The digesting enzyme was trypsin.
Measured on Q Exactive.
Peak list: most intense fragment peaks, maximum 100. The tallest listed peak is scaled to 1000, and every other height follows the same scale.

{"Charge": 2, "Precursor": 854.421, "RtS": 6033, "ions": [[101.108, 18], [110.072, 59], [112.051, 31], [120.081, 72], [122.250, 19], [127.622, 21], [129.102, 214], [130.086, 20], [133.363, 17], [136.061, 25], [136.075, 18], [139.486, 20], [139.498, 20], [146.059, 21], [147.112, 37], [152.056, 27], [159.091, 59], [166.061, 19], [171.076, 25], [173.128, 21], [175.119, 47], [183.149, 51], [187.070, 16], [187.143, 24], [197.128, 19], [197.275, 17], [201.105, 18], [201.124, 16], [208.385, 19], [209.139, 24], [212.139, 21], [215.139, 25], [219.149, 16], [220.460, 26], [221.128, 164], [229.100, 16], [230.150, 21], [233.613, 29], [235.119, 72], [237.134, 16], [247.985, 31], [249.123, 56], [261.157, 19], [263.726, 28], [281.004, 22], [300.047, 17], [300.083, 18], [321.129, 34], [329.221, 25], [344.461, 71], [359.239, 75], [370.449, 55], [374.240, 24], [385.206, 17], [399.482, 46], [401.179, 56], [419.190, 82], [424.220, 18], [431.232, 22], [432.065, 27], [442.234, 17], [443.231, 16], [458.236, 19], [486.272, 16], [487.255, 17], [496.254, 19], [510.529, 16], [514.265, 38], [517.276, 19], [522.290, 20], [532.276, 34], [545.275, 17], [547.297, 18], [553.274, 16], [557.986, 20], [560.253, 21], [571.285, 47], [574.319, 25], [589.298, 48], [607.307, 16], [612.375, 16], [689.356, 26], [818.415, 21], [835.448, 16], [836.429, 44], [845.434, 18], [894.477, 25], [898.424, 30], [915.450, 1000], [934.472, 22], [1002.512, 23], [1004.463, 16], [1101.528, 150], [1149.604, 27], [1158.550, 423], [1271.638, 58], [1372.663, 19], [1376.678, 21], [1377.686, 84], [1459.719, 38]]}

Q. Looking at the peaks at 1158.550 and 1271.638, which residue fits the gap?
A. The spacing of 113.088 matches leucine or isoleucine (L/I), whose residue mass is 113.084.

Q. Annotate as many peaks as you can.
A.
915.45,y8
1158.55,y10
221.13,a2
1101.53,y9
419.19,b4-H2O
359.24,y3
120.08,imm(F)
159.09,imm(W)
1271.64,y11
249.12,b2
589.30,b6-H2O
175.12,y1
1459.72,y13
532.28,b5-H2O
898.42,y8-NH3
689.36,y6
215.14,internal TL
187.14,internal TL-CO
197.13,internal TL-H2O
458.24,internal TLGW
187.07,internal DA
607.31,b6

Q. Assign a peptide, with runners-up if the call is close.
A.
1) TFSTLGWPENTDALR | confident